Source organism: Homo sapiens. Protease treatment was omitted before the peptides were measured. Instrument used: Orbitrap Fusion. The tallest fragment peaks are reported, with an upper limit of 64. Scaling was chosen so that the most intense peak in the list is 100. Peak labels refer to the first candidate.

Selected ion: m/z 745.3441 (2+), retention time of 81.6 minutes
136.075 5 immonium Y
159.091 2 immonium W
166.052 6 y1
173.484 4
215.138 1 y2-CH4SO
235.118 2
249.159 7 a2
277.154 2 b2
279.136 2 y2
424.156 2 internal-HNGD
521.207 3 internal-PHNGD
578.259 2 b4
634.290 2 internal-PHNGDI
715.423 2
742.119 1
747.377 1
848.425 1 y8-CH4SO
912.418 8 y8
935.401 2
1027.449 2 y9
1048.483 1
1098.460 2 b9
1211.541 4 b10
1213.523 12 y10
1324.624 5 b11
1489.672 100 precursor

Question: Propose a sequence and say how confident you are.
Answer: YIWDPHNGDILM(+15.99)
Confidence: 0.99
Competing matches: none in contention

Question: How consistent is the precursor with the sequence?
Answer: The expected m/z is 745.3427, making the error +1.9 ppm.

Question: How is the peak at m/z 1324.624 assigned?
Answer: The signal at m/z 1324.624 corresponds to b11, namely the first 11 residues (YIWDPHNGDIL), charge 1+.